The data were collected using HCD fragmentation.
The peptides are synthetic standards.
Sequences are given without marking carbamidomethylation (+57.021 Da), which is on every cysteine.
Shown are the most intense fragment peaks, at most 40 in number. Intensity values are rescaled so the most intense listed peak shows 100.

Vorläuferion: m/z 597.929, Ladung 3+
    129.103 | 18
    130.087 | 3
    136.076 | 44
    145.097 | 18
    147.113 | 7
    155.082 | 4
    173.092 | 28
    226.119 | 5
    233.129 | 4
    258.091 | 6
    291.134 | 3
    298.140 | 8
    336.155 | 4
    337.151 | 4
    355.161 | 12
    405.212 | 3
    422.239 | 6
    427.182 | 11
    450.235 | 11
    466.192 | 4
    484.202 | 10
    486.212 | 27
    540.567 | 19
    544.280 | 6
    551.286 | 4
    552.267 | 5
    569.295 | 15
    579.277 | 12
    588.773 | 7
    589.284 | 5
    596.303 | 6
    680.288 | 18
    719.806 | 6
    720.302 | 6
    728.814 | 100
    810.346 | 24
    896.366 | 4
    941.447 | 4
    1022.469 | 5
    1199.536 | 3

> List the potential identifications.
TAYPCEECGKSFSQK (confident)

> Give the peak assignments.
147.113 y1 | 596.303 y5 | 941.447 y8 | 1199.536 y10 | 680.288 y11 2+ | 728.814 y12 2+ | 486.212 y12 3+ | 810.346 y13 2+ | 540.567 y13 3+ | 173.092 b2 | 336.155 b3 | 129.103 y1-H2O | 130.087 y1-NH3 | 579.277 y5-NH3 | 719.806 y12-H2O 2+ | 720.302 y12-NH3 2+ | 155.082 b2-H2O | 145.097 a2 | 258.091 int PC | 450.235 int KSFS | 136.076 imm(Y)